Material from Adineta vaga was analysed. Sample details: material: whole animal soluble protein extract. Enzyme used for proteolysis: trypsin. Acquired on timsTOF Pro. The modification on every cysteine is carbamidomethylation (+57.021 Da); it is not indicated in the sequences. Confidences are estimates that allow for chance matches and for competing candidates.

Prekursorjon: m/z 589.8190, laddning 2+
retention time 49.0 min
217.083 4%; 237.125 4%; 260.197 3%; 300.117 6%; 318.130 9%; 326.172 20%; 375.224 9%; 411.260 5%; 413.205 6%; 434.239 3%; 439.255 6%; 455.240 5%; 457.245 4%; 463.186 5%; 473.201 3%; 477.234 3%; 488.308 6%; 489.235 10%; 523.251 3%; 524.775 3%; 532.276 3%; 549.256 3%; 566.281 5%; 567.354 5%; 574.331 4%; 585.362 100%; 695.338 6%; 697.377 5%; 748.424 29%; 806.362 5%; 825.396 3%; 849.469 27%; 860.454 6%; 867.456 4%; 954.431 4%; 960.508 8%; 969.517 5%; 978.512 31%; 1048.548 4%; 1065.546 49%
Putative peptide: ISETYPLDLK
Estimated confidence: 0.99
Molecular formula: C54H87N11O18 | Intensity explained: 78% | Bonds covered: 8 of 9 | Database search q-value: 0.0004 | Protein match: T-complex protein 1 subunit epsilon (EDS130_LOCUS21470, A0A814R956) | Residues: 151-160 | Residues whose order the peaks leave open: L9-K10
What each peak is:
mz,ion
217.083,int SE
260.197,y2
300.117,int SET-H2O
318.130,int SET
326.172,int PLD
375.224,y3
413.205,b4-H2O
439.255,int PLDL
488.308,y4
489.235,int YPLD
567.354,y5-H2O
585.362,y5
748.424,y6
849.469,y7
960.508,y8-H2O
978.512,y8
1065.546,y9